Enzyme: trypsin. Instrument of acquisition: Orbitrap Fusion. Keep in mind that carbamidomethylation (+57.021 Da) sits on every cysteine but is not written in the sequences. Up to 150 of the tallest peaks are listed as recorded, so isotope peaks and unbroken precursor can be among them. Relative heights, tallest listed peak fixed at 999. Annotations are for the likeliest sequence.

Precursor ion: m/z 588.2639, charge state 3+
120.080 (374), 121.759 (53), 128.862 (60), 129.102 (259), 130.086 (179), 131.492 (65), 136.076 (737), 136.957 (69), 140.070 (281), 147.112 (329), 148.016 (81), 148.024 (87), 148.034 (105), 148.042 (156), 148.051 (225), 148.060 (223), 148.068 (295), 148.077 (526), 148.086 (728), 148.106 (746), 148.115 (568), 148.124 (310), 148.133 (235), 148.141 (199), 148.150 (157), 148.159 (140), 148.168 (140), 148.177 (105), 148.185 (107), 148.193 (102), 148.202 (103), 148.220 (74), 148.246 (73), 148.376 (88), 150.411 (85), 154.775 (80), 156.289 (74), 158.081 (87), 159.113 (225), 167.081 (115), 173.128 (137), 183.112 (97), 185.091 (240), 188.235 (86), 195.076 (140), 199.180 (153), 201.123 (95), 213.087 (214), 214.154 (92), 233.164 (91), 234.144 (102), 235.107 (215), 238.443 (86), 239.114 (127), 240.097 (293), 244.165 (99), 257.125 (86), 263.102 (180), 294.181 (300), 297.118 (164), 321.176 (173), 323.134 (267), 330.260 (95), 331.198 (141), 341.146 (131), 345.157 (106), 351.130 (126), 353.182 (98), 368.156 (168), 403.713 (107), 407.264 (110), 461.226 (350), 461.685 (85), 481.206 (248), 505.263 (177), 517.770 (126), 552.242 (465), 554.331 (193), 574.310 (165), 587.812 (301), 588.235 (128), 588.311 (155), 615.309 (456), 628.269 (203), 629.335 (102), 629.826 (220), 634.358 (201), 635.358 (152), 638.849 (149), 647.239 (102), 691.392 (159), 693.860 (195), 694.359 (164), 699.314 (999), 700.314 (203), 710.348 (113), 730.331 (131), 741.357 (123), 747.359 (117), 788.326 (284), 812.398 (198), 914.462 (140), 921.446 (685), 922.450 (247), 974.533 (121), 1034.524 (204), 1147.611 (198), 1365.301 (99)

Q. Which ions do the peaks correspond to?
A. y(1) +K (147.112), y(2) +S (234.144), y(3) +S (321.176), y(4) +C (481.206), y(5) +A (552.242), y(6) +F (699.314), y(7) +L (812.398), b(3) +LAC (345.157), b(8) (788.326), y(1)-H2O (129.102), y(1)-NH3 (130.086), imm. F (120.080), imm. Y (136.076), y(6) isotope (700.314)

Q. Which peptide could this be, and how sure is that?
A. LACADGAEYLFACSSK (confidence 99%)

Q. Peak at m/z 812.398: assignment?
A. m/z 812.398 = y(7); the last 7 residues (LFACSSK), charge 1+.

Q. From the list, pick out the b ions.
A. b3 and b8.